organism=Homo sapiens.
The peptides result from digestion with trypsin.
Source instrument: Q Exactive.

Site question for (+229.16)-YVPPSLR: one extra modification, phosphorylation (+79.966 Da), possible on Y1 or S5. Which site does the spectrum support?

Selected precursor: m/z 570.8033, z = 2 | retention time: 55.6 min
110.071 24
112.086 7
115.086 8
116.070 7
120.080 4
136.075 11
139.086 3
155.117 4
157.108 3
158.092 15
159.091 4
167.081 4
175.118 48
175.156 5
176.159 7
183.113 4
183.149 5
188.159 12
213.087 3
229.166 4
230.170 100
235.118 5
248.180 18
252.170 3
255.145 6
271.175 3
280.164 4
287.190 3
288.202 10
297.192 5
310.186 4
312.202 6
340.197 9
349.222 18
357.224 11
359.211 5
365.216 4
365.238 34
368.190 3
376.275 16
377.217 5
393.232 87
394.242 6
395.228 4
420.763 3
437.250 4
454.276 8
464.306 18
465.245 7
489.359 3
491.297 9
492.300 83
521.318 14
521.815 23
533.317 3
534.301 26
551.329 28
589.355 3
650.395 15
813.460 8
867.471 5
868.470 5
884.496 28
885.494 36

The modified residue is S5: (+229.16)-YVPPS(+79.97)LR. Putting the modification on S5 matches b1 at 393.232, b2 at 492.300 and b3 at 589.355; putting it on Y1 does not.

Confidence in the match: 0.85
Could also be: (+229.16)-YVPPS(+79.97)IR (confidence 0.15)
Peak annotations under the best match:
y1 175.118
y2 288.202
b1 393.232
b2 492.300
b3 589.355
y1-H2O 157.108
y1-NH3 158.092
y2-NH3 271.175
y3-H3PO4 357.224
y4-H3PO4 454.276
y5-H3PO4 551.329
y6-H3PO4 650.395
a1 365.238
a2 464.306
precursor-H3PO4^2 521.815
imm. R-NH3 112.086
imm. Y 136.075
cleaved tag 230.170